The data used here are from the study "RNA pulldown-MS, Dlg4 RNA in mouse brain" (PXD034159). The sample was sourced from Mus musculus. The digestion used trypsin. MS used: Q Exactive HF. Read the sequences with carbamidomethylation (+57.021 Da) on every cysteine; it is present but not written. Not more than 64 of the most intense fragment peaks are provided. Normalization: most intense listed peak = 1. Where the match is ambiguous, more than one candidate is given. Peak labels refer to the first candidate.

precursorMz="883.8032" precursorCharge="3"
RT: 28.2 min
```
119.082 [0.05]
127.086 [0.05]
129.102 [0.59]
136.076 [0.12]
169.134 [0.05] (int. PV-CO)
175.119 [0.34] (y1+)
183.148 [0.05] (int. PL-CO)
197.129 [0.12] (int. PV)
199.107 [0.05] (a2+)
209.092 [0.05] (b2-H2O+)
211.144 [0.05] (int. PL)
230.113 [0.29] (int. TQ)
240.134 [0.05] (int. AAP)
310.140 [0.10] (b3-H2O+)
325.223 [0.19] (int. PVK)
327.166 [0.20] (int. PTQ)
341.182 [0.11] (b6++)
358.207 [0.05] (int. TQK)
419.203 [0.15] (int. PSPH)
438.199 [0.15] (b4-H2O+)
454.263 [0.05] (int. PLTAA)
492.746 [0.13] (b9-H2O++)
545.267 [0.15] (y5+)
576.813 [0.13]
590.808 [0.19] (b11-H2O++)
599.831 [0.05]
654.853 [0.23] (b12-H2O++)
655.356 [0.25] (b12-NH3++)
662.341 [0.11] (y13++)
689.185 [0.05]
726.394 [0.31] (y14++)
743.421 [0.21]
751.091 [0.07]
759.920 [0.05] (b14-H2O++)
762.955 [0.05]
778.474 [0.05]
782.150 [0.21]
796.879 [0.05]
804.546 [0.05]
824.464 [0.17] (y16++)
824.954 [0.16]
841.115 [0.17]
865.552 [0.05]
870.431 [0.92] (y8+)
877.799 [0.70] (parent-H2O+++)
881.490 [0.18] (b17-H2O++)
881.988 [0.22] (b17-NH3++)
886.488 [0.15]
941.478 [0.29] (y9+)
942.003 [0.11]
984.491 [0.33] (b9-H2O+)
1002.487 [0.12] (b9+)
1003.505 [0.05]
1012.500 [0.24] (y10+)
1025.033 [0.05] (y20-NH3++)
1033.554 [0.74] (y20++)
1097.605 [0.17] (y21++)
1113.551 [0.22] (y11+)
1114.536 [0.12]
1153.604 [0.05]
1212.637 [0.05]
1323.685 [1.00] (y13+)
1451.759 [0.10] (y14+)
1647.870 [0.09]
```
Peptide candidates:
1) EPTQKPSPHPVKPLTAAPVEASPDR (99%)
Precursor mass error: -1.7 ppm | Matched intensity: 77% | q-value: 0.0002 | Order taken from the database: E1-Q4, S7-H9, P10-V11, P13-L14, P18-E20, A21-D24